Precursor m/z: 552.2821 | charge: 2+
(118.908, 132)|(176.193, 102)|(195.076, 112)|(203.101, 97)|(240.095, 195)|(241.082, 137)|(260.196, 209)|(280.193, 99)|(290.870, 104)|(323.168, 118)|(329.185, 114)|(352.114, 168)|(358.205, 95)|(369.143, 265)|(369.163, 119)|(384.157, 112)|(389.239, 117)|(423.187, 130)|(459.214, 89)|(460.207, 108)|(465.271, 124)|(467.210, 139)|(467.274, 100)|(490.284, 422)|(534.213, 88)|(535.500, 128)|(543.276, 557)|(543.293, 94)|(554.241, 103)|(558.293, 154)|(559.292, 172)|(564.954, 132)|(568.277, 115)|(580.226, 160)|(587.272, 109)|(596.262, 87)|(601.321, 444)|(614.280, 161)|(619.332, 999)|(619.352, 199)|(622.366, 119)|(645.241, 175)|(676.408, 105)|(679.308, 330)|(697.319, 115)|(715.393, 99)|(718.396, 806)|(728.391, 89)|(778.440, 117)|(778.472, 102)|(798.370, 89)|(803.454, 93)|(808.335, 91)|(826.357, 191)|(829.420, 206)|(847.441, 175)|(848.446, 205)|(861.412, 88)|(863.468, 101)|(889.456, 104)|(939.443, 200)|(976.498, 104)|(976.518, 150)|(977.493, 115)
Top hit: QQEVETELK - 99%
Elemental formula: C46H78N12O19
Calculated mass: 1102.5506 Da
Mass error: -0.9 ppm
Explained intensity: 46%
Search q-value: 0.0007
Protein's organism: Homo sapiens
Precursor neutral mass: 1102.550 Da
Interpreted peaks:
(118.908, 132) = ?|(176.193, 102) = ?|(195.076, 112) = ?|(203.101, 97) = ?|(240.095, 195) = b2-NH3|(241.082, 137) = ?|(260.196, 209) = y2|(280.193, 99) = ?|(290.870, 104) = ?|(323.168, 118) = ?|(329.185, 114) = ?|(352.114, 168) = ?|(358.205, 95) = ?|(369.143, 265) = b3-NH3|(369.163, 119) = ?|(384.157, 112) = ?|(389.239, 117) = y3|(423.187, 130) = ?|(459.214, 89) = ?|(460.207, 108) = ?|(465.271, 124) = ?|(467.210, 139) = ?|(467.274, 100) = ?|(490.284, 422) = y4|(534.213, 88) = ?|(535.500, 128) = ?|(543.276, 557) = parent-H2O²⁺|(543.293, 94) = ?|(554.241, 103) = ?|(558.293, 154) = ?|(559.292, 172) = ?|(564.954, 132) = ?|(568.277, 115) = ?|(580.226, 160) = ?|(587.272, 109) = ?|(596.262, 87) = b5-H2O|(601.321, 444) = y5-H2O|(614.280, 161) = b5|(619.332, 999) = y5|(619.352, 199) = ?|(622.366, 119) = ?|(645.241, 175) = ?|(676.408, 105) = ?|(679.308, 330) = ?|(697.319, 115) = b6-H2O|(715.393, 99) = ?|(718.396, 806) = y6|(728.391, 89) = ?|(778.440, 117) = ?|(778.472, 102) = ?|(798.370, 89) = ?|(803.454, 93) = ?|(808.335, 91) = ?|(826.357, 191) = b7-H2O|(829.420, 206) = y7-H2O|(847.441, 175) = y7|(848.446, 205) = ?|(861.412, 88) = ?|(863.468, 101) = ?|(889.456, 104) = ?|(939.443, 200) = b8-H2O|(976.498, 104) = ?|(976.518, 150) = ?|(977.493, 115) = ?

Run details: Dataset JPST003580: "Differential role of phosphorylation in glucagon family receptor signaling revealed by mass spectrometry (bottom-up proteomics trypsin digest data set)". The biological source of the sample is Homo sapiens. Cleavage enzyme: trypsin.